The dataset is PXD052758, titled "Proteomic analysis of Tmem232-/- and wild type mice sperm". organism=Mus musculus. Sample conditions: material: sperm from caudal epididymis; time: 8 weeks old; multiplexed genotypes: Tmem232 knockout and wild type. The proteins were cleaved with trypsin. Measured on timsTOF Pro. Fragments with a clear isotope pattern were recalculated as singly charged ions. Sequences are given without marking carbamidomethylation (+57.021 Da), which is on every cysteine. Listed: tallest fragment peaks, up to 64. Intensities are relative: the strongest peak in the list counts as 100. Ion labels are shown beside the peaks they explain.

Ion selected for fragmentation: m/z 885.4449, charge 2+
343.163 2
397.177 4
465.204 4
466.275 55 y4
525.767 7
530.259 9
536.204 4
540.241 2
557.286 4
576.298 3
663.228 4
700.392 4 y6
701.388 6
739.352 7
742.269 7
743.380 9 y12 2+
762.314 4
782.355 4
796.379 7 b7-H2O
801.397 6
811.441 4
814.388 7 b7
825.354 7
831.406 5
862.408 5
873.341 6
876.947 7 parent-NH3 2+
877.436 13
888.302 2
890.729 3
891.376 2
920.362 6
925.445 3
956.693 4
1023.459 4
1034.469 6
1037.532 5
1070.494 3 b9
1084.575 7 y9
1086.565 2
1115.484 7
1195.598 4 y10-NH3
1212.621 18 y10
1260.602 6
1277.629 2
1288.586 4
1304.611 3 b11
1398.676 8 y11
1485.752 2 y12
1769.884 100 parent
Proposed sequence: GLNSWQQQQPHPPPR, 99%
Modified residues: none
Formula: C78H116N26O22
Monoisotopic mass: 1768.8757 Da
Share of listed intensity explained: 58%
Cleavages seen: 7 of 14
Protein: Tensin-1 (Tns1, E9Q0S6)
Protein positions: 817-831